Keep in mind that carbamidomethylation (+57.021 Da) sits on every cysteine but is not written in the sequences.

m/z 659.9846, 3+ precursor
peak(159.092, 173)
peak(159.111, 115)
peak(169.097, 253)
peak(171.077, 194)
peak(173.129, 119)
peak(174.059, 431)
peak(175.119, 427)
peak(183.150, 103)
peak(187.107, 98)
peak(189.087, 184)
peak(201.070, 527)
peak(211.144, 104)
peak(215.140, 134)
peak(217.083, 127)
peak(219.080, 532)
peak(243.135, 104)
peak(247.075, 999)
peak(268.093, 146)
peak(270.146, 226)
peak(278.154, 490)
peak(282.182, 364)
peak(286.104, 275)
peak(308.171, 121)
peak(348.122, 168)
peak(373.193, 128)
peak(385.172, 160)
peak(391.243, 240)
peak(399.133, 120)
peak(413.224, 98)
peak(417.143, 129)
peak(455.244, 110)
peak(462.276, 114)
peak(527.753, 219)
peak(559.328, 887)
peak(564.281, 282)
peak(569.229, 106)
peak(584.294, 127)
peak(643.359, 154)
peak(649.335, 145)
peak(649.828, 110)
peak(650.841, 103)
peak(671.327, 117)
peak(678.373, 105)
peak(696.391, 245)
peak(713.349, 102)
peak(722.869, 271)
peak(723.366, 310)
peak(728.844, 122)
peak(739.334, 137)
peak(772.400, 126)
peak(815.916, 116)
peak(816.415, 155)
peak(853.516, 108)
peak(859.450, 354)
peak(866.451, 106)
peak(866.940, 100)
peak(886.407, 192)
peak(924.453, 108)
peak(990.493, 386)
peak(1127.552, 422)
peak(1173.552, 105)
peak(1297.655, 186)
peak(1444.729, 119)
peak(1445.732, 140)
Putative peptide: MDTSVFGLHMYHPALMK (prob. 99%)
Chemical formula: C89H136N22O23S3
Theoretical neutral mass: 1976.9311 Da
Mass error: +0.4 ppm
Bonds covered: 13 of 16
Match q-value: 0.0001
Protein: EGF-like domain-containing protein (692651, A0A8R2R6E2)
Species: Bombyx mori
Precursor neutral mass: 1976.932 Da
Residues whose order the peaks leave open: M1-D2, G7-L8, M16-K17
What each peak is:
b2: 247.08
y5: 559.33
a2: 219.08
y2: 278.15
y9: 1127.55
y8: 990.49
int PAL: 282.18
y7: 859.45
y12 2+ isotope: 723.37
y9 2+: 564.28
y12 2+: 722.87
int PA: 169.10
y6: 696.39
y3: 391.24
int TS-H2O: 171.08
y11: 1297.66
int TS: 189.09
b3: 348.12
y14 2+ isotope: 816.42
y11 2+: 649.34
y12 isotope: 1445.73
b4-H2O: 417.14
int DT: 217.08
y13 2+: 772.40
int GLH: 308.17
y12: 1444.73
y14 2+: 815.92
int SV-CO: 159.11
y4: 462.28
int FGLH: 455.24
int HMYH: 569.23
y15 2+: 866.45
int SV: 187.11
int PALM: 413.22

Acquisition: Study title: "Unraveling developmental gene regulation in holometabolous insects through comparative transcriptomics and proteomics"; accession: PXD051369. Sample origin: Bombyx mori. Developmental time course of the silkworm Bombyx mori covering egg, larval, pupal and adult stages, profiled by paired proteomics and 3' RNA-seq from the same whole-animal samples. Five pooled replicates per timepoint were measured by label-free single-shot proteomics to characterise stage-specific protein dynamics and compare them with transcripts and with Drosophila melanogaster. Conditions of this sample: material: whole animal; time: egg, freshly laid (white); stage: egg. Digested with trypsin. The mass spectrometer used was Orbitrap Exploris 480, with HCD as the fragmentation method.